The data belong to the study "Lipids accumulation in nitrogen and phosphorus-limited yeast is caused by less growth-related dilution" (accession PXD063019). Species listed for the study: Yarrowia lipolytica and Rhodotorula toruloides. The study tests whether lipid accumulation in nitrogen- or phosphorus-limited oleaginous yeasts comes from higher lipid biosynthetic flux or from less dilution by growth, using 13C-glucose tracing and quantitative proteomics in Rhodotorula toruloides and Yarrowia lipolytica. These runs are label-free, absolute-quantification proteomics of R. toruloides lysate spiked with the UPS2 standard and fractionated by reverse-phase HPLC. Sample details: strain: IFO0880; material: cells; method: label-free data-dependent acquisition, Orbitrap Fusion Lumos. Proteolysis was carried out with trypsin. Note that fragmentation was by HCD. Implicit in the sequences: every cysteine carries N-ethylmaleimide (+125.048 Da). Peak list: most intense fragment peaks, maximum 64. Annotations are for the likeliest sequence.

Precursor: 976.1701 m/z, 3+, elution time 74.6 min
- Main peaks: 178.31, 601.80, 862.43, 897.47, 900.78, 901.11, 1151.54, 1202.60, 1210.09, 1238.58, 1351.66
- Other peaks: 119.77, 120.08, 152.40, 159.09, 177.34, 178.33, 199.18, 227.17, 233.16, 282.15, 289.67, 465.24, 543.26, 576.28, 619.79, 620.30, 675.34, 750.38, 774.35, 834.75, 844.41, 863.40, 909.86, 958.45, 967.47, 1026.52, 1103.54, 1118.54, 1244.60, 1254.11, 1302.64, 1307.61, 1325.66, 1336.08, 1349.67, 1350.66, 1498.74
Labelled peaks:
465.24	y4+
1151.54	y10+
576.28	y10++
1238.58	y11+ +S
619.79	y11++
1351.66	y12+ +I
1498.74	y13+ +F
1210.09	y23++
1350.66	y26++ +PPS
900.78	y26+++
227.17	b2+ +LL
862.43	y16-H2O++
1244.60	y24-H2O++
199.18	a2+
282.15	int. PPS
120.08	immonium F
901.11	y26+++ isotope
Plausible peptides:
1. LLPPSPPPTSTPSGVFISPDSHLHPSVY, toss-up
2. LLPPSPPPTSTPSGVFLSPDSHLHPSVY, toss-up